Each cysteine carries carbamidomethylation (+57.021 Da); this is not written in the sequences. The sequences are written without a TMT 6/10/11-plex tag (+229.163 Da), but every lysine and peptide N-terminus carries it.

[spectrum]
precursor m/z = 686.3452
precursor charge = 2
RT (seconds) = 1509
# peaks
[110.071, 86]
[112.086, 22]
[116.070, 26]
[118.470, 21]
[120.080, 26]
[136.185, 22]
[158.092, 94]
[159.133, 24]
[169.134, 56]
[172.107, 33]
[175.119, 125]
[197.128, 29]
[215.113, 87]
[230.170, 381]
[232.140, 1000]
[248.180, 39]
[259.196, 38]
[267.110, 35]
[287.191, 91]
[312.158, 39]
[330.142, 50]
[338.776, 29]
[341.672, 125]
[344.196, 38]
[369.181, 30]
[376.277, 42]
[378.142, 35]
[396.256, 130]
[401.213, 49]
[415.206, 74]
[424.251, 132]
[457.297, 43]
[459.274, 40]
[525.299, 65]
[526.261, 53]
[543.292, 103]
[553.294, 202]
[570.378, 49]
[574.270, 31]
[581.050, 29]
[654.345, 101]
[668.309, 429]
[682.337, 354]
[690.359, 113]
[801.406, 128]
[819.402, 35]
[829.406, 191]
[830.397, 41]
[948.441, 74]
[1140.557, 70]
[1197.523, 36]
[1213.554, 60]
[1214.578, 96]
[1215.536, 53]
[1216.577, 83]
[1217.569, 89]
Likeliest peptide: GHEEFPVDGR (99%)
PTMs: only the fixed ones | Formula: C57[13C]4H91N16[15N]O19 | Backbone bonds with an ion: 7 of 9 | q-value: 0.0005 | Source protein: YLP motif-containing protein 1 (Ylpm1, D3YWX2) | Protein positions: 1195-1204
Peaks accounted for: 110.071 is immonium H | 112.086 is immonium R-NH3 | 120.080 is immonium F | 158.092 is y(1)-NH3 | 169.134 is internal PV-CO | 175.119 is y(1) | 197.128 is internal PV | 215.113 is y(2)-NH3 | 230.170 is cleaved tag | 232.140 is y(2) | 259.196 is a(1) | 267.110 is internal HE | 287.191 is b(1) | 312.158 is internal PVD | 330.142 is y(3)-NH3 | 344.196 is internal FPV | 396.256 is a(2) | 415.206 is b(5)^2 | 424.251 is b(2) | 525.299 is a(3) | 526.261 is y(5)-NH3 | 543.292 is y(5) | 553.294 is b(3) | 654.345 is a(4) | 682.337 is b(4) | 690.359 is y(6) | 801.406 is a(5) | 819.402 is y(7) | 829.406 is b(5) | 948.441 is y(8) | 1140.557 is b(8)

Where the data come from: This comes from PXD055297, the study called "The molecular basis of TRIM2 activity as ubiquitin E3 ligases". Organisms in this study: Homo sapiens and Mus musculus. The sample: method: TMT isobaric labelling, high pH reversed-phase fractionation, nanoLC-MS/MS DDA; fraction: fraction 3. Protein digestion was performed with trypsin. Note that fragmentation was by HCD.